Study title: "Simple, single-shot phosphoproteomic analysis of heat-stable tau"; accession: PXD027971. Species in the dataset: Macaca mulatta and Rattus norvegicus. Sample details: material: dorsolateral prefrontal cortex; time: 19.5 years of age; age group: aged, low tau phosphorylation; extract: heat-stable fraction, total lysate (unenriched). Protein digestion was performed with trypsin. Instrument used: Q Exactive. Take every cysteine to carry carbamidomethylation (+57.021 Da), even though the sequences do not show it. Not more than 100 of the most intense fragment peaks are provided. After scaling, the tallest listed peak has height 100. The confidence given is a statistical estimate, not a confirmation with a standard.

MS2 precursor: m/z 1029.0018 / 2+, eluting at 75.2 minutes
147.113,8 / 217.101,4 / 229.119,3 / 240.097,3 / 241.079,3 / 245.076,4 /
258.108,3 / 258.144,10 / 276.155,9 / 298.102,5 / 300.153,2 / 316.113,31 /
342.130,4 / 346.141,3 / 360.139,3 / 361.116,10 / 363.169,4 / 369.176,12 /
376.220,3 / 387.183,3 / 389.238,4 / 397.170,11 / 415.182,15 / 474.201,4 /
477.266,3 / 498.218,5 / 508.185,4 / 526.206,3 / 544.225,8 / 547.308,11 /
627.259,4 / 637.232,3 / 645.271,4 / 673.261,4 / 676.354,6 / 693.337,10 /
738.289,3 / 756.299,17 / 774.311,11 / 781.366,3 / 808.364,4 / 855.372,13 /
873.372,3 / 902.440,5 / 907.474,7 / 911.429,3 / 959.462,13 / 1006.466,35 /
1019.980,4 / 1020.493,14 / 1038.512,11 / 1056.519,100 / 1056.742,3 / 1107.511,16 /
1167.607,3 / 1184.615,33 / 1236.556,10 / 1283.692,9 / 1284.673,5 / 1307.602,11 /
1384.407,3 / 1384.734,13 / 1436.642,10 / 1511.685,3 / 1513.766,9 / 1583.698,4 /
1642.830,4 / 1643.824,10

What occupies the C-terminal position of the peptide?
Residue: lysine (K).

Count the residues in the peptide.
Number of residues: 19.

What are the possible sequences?
EDAVEETVKPGPEEGTLEK [0.99]

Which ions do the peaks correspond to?
147.113 (y1) | 229.119 (internal VE) | 245.076 (b2) | 258.144 (y2-H2O) | 276.155 (y2) | 298.102 (b3-H2O) | 300.153 (internal AVE) | 316.113 (b3) | 342.130 (internal EET-H2O) | 360.139 (internal EET) | 389.238 (y3) | 397.170 (b4-H2O) | 415.182 (b4) | 526.206 (b5-H2O) | 544.225 (b5) | 547.308 (y5) | 645.271 (a6) | 673.261 (b6) | 676.354 (y6) | 756.299 (b7-H2O) | 774.311 (b7) | 855.372 (b8-H2O) | 873.372 (b8) | 902.440 (y8) | 959.462 (y9) | 1019.980 (p-H2O 2+) | 1020.493 (p-NH3 2+) | 1038.512 (y10-H2O) | 1056.519 (y10) | 1167.607 (y11-NH3) | 1184.615 (y11) | 1283.692 (y12) | 1384.734 (y13) | 1513.766 (y14) | 1642.830 (y15)

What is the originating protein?
Microtubule associated protein 1A (MAP1A, F6VXP6, Macaca mulatta), residues 1228 to 1246 (other genes whose proteins hold it: 1).

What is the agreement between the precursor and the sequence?
Calculation gives m/z 1028.9997, hence an error of +2.1 ppm.

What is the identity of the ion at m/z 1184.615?
What appears at m/z 1184.615 is y11, namely the last 11 residues (KPGPEEGTLEK), charge 1+.

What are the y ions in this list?
y1, y2, y3, y5, y6, y8, y9, y10, y11, y12, y13, y14 and y15.